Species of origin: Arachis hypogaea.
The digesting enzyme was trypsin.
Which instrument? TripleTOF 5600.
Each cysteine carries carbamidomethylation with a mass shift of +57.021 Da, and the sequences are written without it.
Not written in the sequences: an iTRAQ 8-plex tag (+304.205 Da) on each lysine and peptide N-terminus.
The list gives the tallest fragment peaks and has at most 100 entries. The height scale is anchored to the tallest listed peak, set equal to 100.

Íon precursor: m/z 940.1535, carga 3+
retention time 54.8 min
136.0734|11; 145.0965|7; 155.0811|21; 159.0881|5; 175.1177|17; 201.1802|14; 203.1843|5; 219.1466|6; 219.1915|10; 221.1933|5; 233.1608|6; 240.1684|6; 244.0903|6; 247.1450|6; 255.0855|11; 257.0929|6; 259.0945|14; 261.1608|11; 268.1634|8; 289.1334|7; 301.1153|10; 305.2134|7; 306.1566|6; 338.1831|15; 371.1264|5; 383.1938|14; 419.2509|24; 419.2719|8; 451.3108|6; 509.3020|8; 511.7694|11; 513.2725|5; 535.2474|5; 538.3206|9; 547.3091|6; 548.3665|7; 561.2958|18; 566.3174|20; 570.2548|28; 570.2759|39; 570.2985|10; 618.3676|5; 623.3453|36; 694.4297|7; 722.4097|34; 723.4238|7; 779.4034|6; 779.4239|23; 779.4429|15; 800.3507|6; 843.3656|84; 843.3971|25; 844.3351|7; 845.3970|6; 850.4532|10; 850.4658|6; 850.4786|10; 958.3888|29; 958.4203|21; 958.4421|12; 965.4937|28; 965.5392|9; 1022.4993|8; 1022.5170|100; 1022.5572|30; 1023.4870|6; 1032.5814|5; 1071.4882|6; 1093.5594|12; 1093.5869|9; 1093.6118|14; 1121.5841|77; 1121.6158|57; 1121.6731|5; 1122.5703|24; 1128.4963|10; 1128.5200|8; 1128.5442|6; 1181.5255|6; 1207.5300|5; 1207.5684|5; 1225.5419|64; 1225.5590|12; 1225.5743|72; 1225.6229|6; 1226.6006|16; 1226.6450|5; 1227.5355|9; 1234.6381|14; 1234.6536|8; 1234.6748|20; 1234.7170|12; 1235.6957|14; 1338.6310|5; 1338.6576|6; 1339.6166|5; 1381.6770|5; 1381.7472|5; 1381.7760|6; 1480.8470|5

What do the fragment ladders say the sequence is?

The precursor m/z of 940.1535 at charge 3+ translates to a neutral mass of 2817.439 Da.

Beginning at water plus a proton (19.018), read the y ions from the C-terminus:
y1 175.1177: +156.0999 = R
y2 306.1566: +131.0389 = M
y4 570.2759: +264.1193 = a gap that could be T + Y
y 843.3656: +273.0897 = an unread stretch
y 958.3888: +115.0232 = a mass that would fit D
y 1071.4882: +113.0994 = L/I
y 1128.4963: +57.0081 = G
y 1225.5590: +97.0627 = P
y 1338.6310: +113.0720 = L/I
Gap from the last y ion to MH+: 1479.81 = an unread stretch

Reading from the N-terminal end, the b series starts at a proton (1.007):
b1 419.2509: +418.2436 = N with the terminal +304.21
b2 566.3174: +147.0665 = F
b3 623.3453: +57.0279 = G
b4 722.4097: +99.0644 = V
b5 779.4429: +57.0332 = G
b6 850.4786: +71.0357 = A
b7 965.4937: +115.0151 = D
b8 1022.5170: +57.0233 = G
b9 1121.5841: +99.0671 = V
b10 1234.6748: +113.0907 = L/I
b11 1381.7472: +147.0724 = F

b 1381.7472 plus y 1338.6310 differs from the neutral mass plus two protons by 99.08 = V

From these steps alone: NFGVGADGVLFVLPGL<gap 115.0232><gap 273.0897><gap 264.1193>MR. Leu and Ile weigh the same, so both are written L.

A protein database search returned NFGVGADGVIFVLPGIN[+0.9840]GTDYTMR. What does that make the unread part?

115.0232 Da is N[+0.9840], whose residues add up to 115.027.
273.0897 Da is GTD, whose residues add up to 273.096.
264.1193 Da is YT, whose residues add up to 264.111.
The whole peptide comes to 2817.431 Da, against 2817.439 measured.

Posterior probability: 99%
Fragment ions: {"b8": 1022.5170, "y7": 843.3656, "b9": 1121.5841, "y4": 570.2759, "b3": 623.3453, "b4": 722.4097, "y8": 958.3888, "b7": 965.4937, "b1": 419.2509, "int(PG)": 155.0811, "b2": 566.3174, "b10": 1234.6748, "y1": 175.1177, "b5": 779.4429, "int(PGIN[+0.9840])": 383.1938, "y11": 1225.5590, "Imm-Y": 136.0734, "int(IF)": 261.1608, "b6": 850.4786, "int(GADG)": 301.1153, "y10": 1128.4963, "a2": 538.3206, "a9": 1093.5869, "int(LPG)": 268.1634, "tag ion": 305.2134, "y2-NH3": 289.1334, "int(FV-CO)": 219.1466, "y2": 306.1566, "int(GAD)": 244.0903, "y9": 1071.4882, "int(FV)": 247.1450, "y11-H2O": 1207.5300, "b11": 1381.7472, "y12": 1338.6310}